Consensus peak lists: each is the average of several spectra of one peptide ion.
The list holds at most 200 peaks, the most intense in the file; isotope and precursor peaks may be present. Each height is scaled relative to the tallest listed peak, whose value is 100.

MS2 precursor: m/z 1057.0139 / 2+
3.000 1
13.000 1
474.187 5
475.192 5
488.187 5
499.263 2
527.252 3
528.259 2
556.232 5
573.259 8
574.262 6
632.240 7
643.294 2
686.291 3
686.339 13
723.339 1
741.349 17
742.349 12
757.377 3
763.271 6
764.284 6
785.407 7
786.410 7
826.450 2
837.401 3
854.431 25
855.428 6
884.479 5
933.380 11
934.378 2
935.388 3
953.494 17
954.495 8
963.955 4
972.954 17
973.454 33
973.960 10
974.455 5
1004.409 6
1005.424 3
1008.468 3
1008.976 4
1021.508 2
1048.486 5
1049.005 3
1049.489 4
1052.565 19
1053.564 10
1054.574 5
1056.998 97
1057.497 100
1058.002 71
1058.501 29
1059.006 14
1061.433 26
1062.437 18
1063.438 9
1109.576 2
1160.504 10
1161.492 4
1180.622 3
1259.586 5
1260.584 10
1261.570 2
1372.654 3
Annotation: 474.187 (int. PNFD) | 488.187 (y4) | 499.263 (a5) | 527.252 (b5) | 528.259 (b5 isotope) | 573.259 (int. PNFDV) | 574.262 (int. PNFDV isotope) | 632.240 (y6) | 686.339 (int. PNFDVI) | 723.339 (b7-H2O) | 741.349 (b7) | 742.349 (b7 isotope) | 763.271 (y7) | 837.401 (b8-NH3) | 854.431 (b8) | 855.428 (b8 isotope) | 933.380 (y9) | 934.378 (y9 isotope) | 953.494 (b9) | 954.495 (b9 isotope) | 963.955 (y19-H2O^2+) | 972.954 (y19^2+) | 973.454 (y19^2+ isotope) | 973.960 (y19^2+ 2nd isotope) | 974.455 (y19^2+ 3rd isotope) | 1004.409 (y10) | 1005.424 (y10 isotope) | 1008.468 (y20^2+) | 1008.976 (y20^2+ isotope) | 1048.486 (precursor-NH3^2+) | 1049.005 (precursor-NH3^2+ isotope) | 1052.565 (b10) | 1053.564 (b10 isotope) | 1054.574 (b10 2nd isotope) | 1056.998 (precursor^2+) | 1057.497 (precursor^2+ isotope) | 1058.002 (precursor^2+ 2nd isotope) | 1058.501 (precursor^2+ 3rd isotope) | 1061.433 (y11) | 1062.437 (y11 isotope) | 1063.438 (y11 2nd isotope) | 1109.576 (b11) | 1160.504 (y12) | 1161.492 (y12 isotope) | 1180.622 (b12) | 1259.586 (y13) | 1372.654 (y14)
Proposed sequence: PAPNFDVIVVGAGIMGSC[+57.0215]TAH
Confidence: 99%
PTMs: carbamidomethylation on C18
Matched intensity: 89%
Bond coverage: 12 of 20
Residues the ladder does not order: P3-F5, D6-V7, G13-I14, G16-S17, C18-H21

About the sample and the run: Sample: Zea mays. Fragmentation | CID.